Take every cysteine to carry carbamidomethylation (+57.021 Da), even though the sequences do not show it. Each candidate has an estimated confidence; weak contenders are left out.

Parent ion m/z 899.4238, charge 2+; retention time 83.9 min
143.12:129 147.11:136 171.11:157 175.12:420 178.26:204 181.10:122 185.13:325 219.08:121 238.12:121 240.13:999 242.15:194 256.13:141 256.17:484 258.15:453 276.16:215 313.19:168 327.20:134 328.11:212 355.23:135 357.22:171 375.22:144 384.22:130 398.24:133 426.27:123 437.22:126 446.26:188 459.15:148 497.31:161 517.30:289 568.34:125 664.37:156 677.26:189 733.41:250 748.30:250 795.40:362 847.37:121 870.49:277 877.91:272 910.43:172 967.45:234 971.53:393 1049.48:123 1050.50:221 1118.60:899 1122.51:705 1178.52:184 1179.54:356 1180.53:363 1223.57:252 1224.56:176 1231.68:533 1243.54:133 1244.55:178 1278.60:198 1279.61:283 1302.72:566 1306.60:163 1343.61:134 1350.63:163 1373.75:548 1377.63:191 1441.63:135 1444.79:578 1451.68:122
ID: GSIVAM(+15.99)TPDDMFAAVEK (high)
PTMs: oxidation on M6 | Monoisotopic mass: 1796.8325 Da | Error: +0.3 ppm | Cleavages seen: 11 of 16 | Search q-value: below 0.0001 | Observed mass: 1796.833 Da | Stretches of unproven order: G1-I3, A5-T7, P8-D9
Assignments:
143.12 129 ?
147.11 136 y1
171.11 157 ?
175.12 420 ?
178.26 204 ?
181.10 122 ?
185.13 325 ?
219.08 121 ?
238.12 121 ?
240.13 999 b3-H2O
242.15 194 int AAV
256.13 141 ?
256.17 484 ?
258.15 453 b3
276.16 215 y2
313.19 168 ?
327.20 134 ?
328.11 212 int PDD
355.23 135 ?
357.22 171 b4
375.22 144 y3
384.22 130 ?
398.24 133 ?
426.27 123 ?
437.22 126 ?
446.26 188 y4
459.15 148 int PDDM
497.31 161 ?
517.30 289 y5
568.34 125 ?
664.37 156 y6
677.26 189 int PDDMFA
733.41 250 ?
748.30 250 ?
795.40 362 y7
847.37 121 ?
870.49 277 ?
877.91 272 ?
910.43 172 y8
967.45 234 ?
971.53 393 ?
1049.48 123 ?
1050.50 221 ?
1118.60 899 ?
1122.51 705 y10
1178.52 184 ?
1179.54 356 ?
1180.53 363 ?
1223.57 252 ?
1224.56 176 ?
1231.68 533 ?
1243.54 133 ?
1244.55 178 ?
1278.60 198 ?
1279.61 283 ?
1302.72 566 ?
1306.60 163 y12-CH4SO
1343.61 134 ?
1350.63 163 ?
1373.75 548 ?
1377.63 191 y13-CH4SO
1441.63 135 y13
1444.79 578 ?
1451.68 122 ?

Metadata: The sample is from Moorella thermoacetica ATCC 39073. Experimental condition: strain: ATCC 39073. Protease used: trypsin. How were the spectra acquired? On Orbitrap Fusion Lumos, using HCD.